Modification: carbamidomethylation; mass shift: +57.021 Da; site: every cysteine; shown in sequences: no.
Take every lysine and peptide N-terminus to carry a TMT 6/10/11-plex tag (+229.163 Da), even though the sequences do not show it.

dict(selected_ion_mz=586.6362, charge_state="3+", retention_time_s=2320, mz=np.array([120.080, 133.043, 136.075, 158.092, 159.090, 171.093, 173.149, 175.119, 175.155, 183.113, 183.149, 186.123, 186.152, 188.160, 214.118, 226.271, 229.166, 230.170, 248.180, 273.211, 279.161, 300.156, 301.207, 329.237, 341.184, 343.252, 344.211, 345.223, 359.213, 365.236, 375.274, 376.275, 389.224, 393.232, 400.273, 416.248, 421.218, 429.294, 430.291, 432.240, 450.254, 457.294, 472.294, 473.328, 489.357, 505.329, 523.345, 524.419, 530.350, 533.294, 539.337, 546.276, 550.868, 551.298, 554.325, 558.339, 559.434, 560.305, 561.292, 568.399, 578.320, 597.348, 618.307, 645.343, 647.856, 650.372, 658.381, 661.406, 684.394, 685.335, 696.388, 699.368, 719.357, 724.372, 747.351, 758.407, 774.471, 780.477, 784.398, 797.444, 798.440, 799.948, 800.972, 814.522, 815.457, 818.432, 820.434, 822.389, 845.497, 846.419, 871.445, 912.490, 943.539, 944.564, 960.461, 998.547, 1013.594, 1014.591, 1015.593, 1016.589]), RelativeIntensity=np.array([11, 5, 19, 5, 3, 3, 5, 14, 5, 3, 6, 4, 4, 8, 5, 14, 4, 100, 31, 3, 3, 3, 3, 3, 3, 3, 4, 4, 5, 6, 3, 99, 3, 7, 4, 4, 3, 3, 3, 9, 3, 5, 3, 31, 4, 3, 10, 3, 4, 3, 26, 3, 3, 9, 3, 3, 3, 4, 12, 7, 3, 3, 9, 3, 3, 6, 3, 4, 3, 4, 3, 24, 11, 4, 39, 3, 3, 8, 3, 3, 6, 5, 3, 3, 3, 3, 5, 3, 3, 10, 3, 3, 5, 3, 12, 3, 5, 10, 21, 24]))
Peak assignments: intact tag = 230.17, y1 = 376.28, b5 = 747.35, y2 = 539.34, y3 = 699.37, immonium Y = 136.08, b7 = 960.46, b3 = 561.29, a5 = 719.36, b6 = 846.42, b2 = 432.24, b4 = 618.31, y4 = 798.44, immonium C(cam) = 133.04, a3 = 533.29, b1 = 301.21, a1 = 273.21, y5 = 912.49
Putative peptide: AMEGEVNVCYK, almost certain
Mods: only the fixed ones
Elemental formula: C70[13C]8H126N16[15N]2O23S2
Cleavages seen: 10 of 10
Protein: THO complex subunit 5 (THOC5, Q13769)
Protein positions: 600-610
Order not shown by the fragments: none

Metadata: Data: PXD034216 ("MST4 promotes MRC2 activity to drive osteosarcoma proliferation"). This one is from Homo sapiens. Conditions of this sample: strain: SaOS-2; material: osteosarcoma cells; tmt mix: MST4 overexpression and empty vector control, three replicates each. Proteins were subjected to digestion with trypsin. MS instrument: Orbitrap Fusion | fragmentation: HCD.